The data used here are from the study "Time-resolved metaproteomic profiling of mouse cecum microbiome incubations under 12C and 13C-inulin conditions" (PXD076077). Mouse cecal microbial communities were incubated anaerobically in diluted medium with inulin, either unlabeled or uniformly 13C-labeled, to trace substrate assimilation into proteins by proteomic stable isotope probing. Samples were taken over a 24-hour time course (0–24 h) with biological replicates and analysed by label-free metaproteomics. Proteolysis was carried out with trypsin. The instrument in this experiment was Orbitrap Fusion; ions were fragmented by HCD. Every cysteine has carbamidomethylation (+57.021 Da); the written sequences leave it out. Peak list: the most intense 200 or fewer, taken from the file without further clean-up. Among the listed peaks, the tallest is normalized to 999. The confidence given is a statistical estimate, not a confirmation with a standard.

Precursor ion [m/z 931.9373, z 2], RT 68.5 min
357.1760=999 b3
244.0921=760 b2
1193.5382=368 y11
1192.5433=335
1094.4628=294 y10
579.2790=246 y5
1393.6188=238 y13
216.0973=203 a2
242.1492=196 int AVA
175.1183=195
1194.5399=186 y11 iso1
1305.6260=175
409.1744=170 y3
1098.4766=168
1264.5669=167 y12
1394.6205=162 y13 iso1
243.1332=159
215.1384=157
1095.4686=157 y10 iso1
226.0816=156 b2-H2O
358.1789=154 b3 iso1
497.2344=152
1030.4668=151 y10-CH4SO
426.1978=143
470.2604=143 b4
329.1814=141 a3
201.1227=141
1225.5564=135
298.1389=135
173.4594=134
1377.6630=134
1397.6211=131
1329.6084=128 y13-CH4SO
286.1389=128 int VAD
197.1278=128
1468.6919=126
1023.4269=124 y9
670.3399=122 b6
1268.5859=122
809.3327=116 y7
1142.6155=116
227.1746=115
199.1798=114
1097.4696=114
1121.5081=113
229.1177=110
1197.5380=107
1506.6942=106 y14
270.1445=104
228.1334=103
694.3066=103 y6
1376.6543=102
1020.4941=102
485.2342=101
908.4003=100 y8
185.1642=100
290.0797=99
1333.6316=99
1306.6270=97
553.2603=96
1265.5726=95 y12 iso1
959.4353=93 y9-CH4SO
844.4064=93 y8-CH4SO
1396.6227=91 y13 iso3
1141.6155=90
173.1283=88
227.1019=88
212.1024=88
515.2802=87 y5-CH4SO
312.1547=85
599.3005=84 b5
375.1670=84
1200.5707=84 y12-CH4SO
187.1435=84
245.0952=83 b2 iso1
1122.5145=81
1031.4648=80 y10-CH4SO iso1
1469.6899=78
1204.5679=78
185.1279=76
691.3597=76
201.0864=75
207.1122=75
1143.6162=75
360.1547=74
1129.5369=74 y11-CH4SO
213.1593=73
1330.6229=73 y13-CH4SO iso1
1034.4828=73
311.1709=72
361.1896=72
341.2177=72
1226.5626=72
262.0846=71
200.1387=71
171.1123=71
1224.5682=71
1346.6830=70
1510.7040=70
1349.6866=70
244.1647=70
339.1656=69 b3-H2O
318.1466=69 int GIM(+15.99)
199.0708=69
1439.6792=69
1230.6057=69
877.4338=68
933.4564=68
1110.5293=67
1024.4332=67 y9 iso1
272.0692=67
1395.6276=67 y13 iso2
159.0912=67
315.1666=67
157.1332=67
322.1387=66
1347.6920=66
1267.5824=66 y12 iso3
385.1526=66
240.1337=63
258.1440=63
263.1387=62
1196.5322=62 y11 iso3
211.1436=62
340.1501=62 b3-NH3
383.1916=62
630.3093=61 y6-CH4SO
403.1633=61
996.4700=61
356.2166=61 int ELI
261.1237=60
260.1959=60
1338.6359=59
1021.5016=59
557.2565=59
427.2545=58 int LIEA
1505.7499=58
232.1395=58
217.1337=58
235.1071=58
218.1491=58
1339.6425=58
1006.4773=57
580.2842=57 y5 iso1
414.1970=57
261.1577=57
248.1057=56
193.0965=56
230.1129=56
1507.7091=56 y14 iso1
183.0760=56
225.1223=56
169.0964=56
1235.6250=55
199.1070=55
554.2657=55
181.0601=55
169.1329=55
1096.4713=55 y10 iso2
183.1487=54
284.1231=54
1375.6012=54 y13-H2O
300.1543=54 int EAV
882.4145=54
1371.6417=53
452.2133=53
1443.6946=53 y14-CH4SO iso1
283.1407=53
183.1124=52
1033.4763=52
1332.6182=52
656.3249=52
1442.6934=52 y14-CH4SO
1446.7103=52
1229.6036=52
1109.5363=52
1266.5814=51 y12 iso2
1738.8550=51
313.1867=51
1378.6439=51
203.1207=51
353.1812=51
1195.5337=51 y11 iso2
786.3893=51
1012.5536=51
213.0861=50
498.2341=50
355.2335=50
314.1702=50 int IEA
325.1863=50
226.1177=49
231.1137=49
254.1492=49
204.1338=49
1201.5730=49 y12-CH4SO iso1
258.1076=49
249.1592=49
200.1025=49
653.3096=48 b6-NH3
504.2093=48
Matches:
1) NELIEAVADVDDGIM(+15.99)DK (99%)
PTMs: oxidation on M15 | Elemental formula: C77H127N19O32S | Calculated mass: 1861.8615 Da | Precursor mass error: -0.8 ppm | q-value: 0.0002 | Order not shown by the fragments: N1-E2, G13-I14, M15-K17